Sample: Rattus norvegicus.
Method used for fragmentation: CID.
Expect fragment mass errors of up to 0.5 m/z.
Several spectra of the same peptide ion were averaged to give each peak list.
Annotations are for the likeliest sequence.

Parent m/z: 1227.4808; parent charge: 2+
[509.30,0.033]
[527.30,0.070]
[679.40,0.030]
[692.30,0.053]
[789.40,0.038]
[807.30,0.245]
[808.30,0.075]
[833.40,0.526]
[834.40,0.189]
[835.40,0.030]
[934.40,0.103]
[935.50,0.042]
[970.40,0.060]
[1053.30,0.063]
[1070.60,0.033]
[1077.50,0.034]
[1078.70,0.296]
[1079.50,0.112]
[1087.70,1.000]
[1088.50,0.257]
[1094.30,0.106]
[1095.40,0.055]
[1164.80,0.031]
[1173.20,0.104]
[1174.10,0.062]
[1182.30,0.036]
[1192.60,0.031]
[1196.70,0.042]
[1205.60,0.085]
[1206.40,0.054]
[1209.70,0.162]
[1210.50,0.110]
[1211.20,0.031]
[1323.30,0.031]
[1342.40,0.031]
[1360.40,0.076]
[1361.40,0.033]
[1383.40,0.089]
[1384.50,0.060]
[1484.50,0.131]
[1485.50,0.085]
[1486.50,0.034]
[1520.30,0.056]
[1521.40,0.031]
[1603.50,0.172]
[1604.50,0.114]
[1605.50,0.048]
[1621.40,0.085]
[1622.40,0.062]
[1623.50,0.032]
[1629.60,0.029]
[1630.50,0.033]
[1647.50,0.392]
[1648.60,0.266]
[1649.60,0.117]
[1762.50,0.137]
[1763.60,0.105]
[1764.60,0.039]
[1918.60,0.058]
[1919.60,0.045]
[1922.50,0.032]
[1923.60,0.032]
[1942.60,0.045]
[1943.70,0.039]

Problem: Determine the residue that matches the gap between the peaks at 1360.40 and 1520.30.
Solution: The spacing comes out at 159.90. That corresponds to cysteine (C) with carbamidomethylation, residue mass 160.03.

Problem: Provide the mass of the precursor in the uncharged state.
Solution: Mass (neutral) 2452.947 Da, computed as (m/z − 1.00728) × 2.

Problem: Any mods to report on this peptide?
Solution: Yes. Modification(s): cyclised carbamidomethylation on C1, carbamidomethylation on C11 and carbamidomethylation on C13.

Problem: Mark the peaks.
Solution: 679.40 (y6), 833.40 (y8), 934.40 (y9), 1094.30 (y10), 1383.40 (y12), 1484.50 (y13), 1647.50 (y14), 1762.50 (y15), 1918.60 (y17), 1087.70 (y20^2), 807.30 (b8), 970.40 (b9), 1360.40 (b12), 1520.30 (b13), 1621.40 (b14), 1922.50 (b17), 1629.60 (y14-18), 1630.50 (y14-17), 1053.30 (b10-18), 1342.40 (b12-18), 1603.50 (b14-18), 808.30 (b8 13C), 834.40 (y8 13C), 935.50 (y9 13C), 1095.40 (y10 13C), 1361.40 (b12 13C), 1384.50 (y12 13C), 1485.50 (y13 13C), 1521.40 (b13 13C), 1604.50 (b14-18 13C), 1622.40 (b14 13C), 1648.60 (y14 13C), 1763.60 (y15 13C), 1919.60 (y17 13C), 1923.60 (b17 13C)

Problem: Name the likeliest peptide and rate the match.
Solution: C(pyrocam)HPGTGVDYTC(cam)EC(cam)TPGFQGDGR
P(correct): 99%

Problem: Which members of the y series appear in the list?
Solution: y6, y8, y9, y10, y12, y13, y14, y15, y17 and y20.

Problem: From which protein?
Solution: Nidogen-2 (Nid2, B5DFC9), residues 792 to 813.